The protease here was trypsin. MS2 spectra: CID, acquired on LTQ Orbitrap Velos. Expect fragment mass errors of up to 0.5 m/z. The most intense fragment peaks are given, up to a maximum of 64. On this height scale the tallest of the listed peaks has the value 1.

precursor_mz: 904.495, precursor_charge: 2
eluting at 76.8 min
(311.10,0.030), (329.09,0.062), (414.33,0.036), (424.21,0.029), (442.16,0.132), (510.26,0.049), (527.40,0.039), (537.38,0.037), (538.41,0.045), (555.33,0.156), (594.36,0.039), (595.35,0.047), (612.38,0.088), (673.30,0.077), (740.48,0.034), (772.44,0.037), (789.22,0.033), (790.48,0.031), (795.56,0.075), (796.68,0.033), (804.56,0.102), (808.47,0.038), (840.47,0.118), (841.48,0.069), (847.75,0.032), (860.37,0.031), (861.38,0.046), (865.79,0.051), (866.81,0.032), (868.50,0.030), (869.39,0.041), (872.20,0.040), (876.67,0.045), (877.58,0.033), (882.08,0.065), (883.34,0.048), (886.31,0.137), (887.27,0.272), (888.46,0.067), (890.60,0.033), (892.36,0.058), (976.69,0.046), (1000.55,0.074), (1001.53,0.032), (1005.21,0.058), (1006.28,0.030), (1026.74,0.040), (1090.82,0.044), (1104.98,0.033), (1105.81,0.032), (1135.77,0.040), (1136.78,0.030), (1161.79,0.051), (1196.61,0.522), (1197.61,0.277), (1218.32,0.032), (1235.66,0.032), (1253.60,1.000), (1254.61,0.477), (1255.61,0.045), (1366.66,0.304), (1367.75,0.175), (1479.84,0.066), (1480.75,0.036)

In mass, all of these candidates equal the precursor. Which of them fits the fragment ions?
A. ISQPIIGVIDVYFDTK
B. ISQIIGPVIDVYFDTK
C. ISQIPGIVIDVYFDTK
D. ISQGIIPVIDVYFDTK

Option B. The counts of b and y ions that match are 12 for A, 18 for B, 14 for C and 14 for D.

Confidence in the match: 99%
Fragment assignments:
m/z 510.26: y4+
m/z 673.30: y5+ +Y
m/z 772.44: y6+ +V
m/z 887.27: y7+ +D
m/z 1000.55: y8+ +I
m/z 1196.61: y10+ +PV
m/z 1253.60: y11+ +G
m/z 1366.66: y12+ +I
m/z 1479.84: y13+ +I
m/z 740.48: y13++
m/z 804.56: y14++ +Q
m/z 329.09: b3+ +ISQ
m/z 442.16: b4+ +I
m/z 555.33: b5+ +I
m/z 612.38: b6+ +G
m/z 808.47: b8+ +PV
m/z 1135.77: b11+ +IDV
m/z 869.39: y7-H2O+
m/z 1235.66: y11-H2O+
m/z 311.10: b3-H2O+
m/z 424.21: b4-H2O+
m/z 537.38: b5-H2O+
m/z 538.41: b5-NH3+
m/z 594.36: b6-H2O+
m/z 595.35: b6-NH3+
m/z 790.48: b8-H2O+
m/z 414.33: a4+
m/z 527.40: a5+
m/z 888.46: y7+ M+1
m/z 1001.53: y8+ M+1
m/z 1136.78: b11+ M+1
m/z 1197.61: y10+ M+1
m/z 1254.61: y11+ M+1
m/z 1367.75: y12+ M+1
m/z 1480.75: y13+ M+1